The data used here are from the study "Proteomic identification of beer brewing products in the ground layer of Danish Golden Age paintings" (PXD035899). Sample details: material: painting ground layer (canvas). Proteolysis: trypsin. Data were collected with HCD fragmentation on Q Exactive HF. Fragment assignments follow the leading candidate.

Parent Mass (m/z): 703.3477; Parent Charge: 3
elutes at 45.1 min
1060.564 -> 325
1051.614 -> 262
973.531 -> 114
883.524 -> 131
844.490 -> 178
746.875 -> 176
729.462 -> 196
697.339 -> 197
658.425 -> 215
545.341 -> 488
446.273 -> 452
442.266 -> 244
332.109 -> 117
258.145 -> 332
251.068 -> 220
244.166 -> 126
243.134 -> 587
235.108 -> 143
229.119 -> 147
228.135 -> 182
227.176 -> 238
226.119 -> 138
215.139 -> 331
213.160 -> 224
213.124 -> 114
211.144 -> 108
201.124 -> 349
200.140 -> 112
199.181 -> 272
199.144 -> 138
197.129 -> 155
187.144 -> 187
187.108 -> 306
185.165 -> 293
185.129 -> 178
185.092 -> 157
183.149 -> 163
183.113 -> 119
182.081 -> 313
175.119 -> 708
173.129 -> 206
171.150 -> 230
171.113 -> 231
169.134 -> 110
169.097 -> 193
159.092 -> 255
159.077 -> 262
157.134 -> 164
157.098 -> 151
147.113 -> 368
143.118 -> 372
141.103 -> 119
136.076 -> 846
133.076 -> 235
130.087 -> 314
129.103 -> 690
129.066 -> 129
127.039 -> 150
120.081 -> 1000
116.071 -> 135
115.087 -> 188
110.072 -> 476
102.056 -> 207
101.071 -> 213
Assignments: 175.12 [y1], 446.27 [y4], 545.34 [y5], 658.43 [y6], 729.46 [y7], 844.49 [y8], 973.53 [y9], 1060.56 [y10], 159.08 [b2], 697.34 [parent-18^3+], 102.06 [E immonium]
Ranked matches:
1. TGM[Oxidation]EALDTNVSEDAIVGLTR (good)
Modifications: oxidation on M3; Molecular formula: C86H146N24O35S; Theoretical neutral mass: 2107.0103 Da; Error: +5.2 ppm; Explained intensity: 20%; Bond coverage: 9 of 19; From protein: Uncharacterized protein (LOC123066078, A0A9R1JWC4); Position in protein: 262-281; Order taken from the database: T1-G2, M3-V10, G17-T19